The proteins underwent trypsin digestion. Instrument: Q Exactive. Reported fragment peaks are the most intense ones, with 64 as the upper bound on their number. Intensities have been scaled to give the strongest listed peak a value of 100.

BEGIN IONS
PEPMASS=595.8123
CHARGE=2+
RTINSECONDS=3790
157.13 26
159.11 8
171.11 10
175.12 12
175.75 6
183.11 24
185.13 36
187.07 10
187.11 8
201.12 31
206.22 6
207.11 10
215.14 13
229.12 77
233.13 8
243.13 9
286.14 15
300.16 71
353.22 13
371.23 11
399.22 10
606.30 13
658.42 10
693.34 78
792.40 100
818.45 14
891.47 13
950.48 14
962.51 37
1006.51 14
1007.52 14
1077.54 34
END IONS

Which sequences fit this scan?
IDAVVSC[+57.0215]LASR
Probability: 0.99

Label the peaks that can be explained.
- y1, 175.12
- y5, 606.30
- y6, 693.34
- y7, 792.40
- y8, 891.47
- y9, 962.51
- y10, 1077.54
- b2, 229.12
- b3, 300.16
- b4, 399.22
- a2, 201.12
- a4, 371.23
- int LA-CO, 157.13
- int VS-CO, 159.11
- int AV, 171.11
- int LA, 185.13
- int DA, 187.07
- int VS, 187.11
- int DAV, 286.14